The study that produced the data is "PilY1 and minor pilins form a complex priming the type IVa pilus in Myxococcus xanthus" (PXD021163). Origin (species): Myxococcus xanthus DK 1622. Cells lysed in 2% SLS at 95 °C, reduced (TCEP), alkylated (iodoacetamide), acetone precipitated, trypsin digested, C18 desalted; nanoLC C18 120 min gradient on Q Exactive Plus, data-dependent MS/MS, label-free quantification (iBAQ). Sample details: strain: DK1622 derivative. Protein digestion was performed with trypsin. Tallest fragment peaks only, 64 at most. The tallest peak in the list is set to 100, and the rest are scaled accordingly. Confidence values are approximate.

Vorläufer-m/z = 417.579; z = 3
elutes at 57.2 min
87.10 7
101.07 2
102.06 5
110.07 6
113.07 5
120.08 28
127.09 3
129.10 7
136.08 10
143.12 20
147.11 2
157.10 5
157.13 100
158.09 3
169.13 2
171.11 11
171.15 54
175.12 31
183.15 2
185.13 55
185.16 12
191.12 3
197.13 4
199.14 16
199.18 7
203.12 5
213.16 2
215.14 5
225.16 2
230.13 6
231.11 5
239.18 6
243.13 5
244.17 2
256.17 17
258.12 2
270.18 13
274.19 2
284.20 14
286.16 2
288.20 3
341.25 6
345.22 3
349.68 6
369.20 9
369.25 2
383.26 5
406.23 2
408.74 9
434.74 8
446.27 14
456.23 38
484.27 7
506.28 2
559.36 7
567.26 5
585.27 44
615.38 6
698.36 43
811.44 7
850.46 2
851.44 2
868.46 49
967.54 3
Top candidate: ALVVGLLESGHR (confidence 0.99)
Intensity explained: 80% | Cleavages seen: 9 of 11 | Source protein: ADP-ribosylglycohydrolase family protein (MXAN_6916, Q1CX43) | Protein positions: 136-147 | Taxon: Myxococcus xanthus | Measured neutral mass: 1249.715 Da | Stretches of unproven order: A1-L2, G10-H11
Explained peaks: 157.13 (a2), 185.13 (b2), 171.15 (internal VV-CO), 868.46 (y8), 585.27 (y5), 698.36 (y6), 456.23 (y4), 175.12 (y1), 143.12 (internal GL-CO), 256.17 (internal VVG), 199.14 (internal VV), 284.20 (b3), 270.18 (internal VGL), 185.16 (internal LV-CO), 171.11 (internal GL), 369.20 (y3), 434.74 (y8++), 129.10 (internal VG-CO), 484.27 (y9++), 811.44 (y7), 110.07 (imm. H), 349.68 (y6++), 215.14 (internal LE-CO), 383.26 (b4), 243.13 (internal LE), 567.26 (y5-H2O), 157.10 (internal VG), 102.06 (imm. E), 158.09 (y1-NH3), 967.54 (y9), 850.46 (y8-H2O), 851.44 (y8-NH3), 213.16 (internal LV), 406.23 (y7++), 369.25 (internal LVVG)